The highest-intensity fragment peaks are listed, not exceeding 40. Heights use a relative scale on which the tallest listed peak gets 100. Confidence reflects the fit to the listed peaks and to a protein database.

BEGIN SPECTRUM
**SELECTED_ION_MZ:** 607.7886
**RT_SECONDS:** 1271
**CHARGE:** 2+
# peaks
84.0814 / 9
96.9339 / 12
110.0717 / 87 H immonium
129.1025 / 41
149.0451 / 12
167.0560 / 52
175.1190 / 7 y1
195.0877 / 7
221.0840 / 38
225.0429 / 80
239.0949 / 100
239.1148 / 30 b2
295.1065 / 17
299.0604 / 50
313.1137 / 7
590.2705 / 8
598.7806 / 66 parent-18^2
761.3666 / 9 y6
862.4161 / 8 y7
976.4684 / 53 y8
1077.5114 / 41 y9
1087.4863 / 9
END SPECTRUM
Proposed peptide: HTNTGQC[+57.0215]LQR (confidence 0.99)
Modifications: carbamidomethylation on C7
Chemical formula: C47H79N19O17S
Calculated mass: 1213.5622 Da
Error: +0.4 ppm
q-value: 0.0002
Protein match: Polypeptide N-acetylgalactosaminyltransferase 5 (Pgant5, Q6WV17)
Location: 588-597
Protein's organism: Drosophila melanogaster

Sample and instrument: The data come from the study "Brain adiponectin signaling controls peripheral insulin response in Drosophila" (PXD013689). Sample: Drosophila melanogaster. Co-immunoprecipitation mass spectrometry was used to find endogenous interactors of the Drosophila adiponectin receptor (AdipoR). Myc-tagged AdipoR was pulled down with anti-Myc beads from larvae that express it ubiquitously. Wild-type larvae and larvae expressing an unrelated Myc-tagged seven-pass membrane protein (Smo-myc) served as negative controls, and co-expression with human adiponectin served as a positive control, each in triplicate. Recorded for this sample: material: whole larvae lysate; extract: anti-Myc immunoprecipitation. The protein sample was treated with trypsin for digestion. Spectra were acquired on Q Exactive.